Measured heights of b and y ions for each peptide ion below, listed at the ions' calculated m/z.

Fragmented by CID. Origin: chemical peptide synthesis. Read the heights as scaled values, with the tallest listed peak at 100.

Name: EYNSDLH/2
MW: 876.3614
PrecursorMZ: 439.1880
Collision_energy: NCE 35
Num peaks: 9
156.077 12 y1
269.161 67 y2
293.113 46 b2
384.188 92 y3
407.156 25 b3
471.220 100 y4
585.263 62 y5
609.215 12 b5
748.326 4 y6

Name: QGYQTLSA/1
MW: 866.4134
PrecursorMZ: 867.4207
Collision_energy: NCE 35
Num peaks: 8
349.151 5 b3
477.209 15 b4
519.277 9 y5
578.257 9 b5
682.341 5 y6
691.341 100 b6
739.362 1 y7
778.373 44 b7

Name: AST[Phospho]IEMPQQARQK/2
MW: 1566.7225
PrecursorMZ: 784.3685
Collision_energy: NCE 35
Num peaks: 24
275.171 1 y2
340.090 2 b3
428.243 7 y7 2+
431.272 8 y3
453.174 2 b4
493.764 12 y8 2+
502.310 13 y4
558.285 20 y9 2+
582.217 10 b5
614.827 100 y10 2+
630.368 8 y5
647.286 14 b11 2+
705.334 8 y11 2+
711.316 4 b12 2+
748.850 4 y12 2+
810.310 3 b7
855.480 74 y7
938.369 1 b8
986.520 43 y8
1066.427 3 b9
1115.563 26 y9
1228.647 5 y10
1293.566 2 b11
1421.624 2 b12

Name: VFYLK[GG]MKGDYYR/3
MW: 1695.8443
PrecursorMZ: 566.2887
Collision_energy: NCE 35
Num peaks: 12
247.144 6 b2
410.207 2 b3
466.718 3 y7 2+
501.246 2 y3
512.786 4 b7 2+
587.787 5 y8 2+
644.329 14 y9 2+
673.294 8 y5
725.861 100 y10 2+
765.429 1 b5
799.395 8 y11 2+
896.470 2 b6

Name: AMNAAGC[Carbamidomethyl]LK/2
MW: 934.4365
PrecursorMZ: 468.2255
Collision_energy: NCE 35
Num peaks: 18
147.113 4 y1
203.085 18 b2
260.197 5 y2
274.647 2 y5 2+
310.165 2 y6 2+
317.128 4 b3
367.187 7 y7 2+
388.165 9 b4
420.228 6 y3
432.707 10 y8 2+
459.202 100 b5
477.249 40 y4
516.224 1 b6
548.286 39 y5
619.323 24 y6
676.254 23 b7
733.366 28 y7
789.338 12 b8

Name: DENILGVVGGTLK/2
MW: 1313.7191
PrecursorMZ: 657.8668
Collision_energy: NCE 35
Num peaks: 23
245.077 6 b2
260.197 2 y2
359.120 21 b3
361.245 3 y3
418.266 12 y4
472.204 41 b4
475.287 37 y5
535.832 3 y11 2+
574.356 42 y6
585.288 45 b5
600.353 2 y12 2+
642.309 6 b6
673.424 14 y7
730.446 100 y8
741.378 14 b7
840.446 17 b8
843.530 95 y9
897.468 9 b9
954.489 3 b10
956.614 7 y10
1055.537 3 b11
1070.657 7 y11
1168.621 1 b12

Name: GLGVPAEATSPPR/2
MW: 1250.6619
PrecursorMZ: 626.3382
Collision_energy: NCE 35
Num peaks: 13
228.134 7 b3
327.203 21 b4
369.224 11 y3
456.257 3 y4
463.241 23 y9 2+
541.285 2 y11 2+
557.304 2 y5
757.384 1 y7
796.420 2 b9
828.421 1 y8
883.452 8 b10
925.474 100 y9
1081.564 1 y11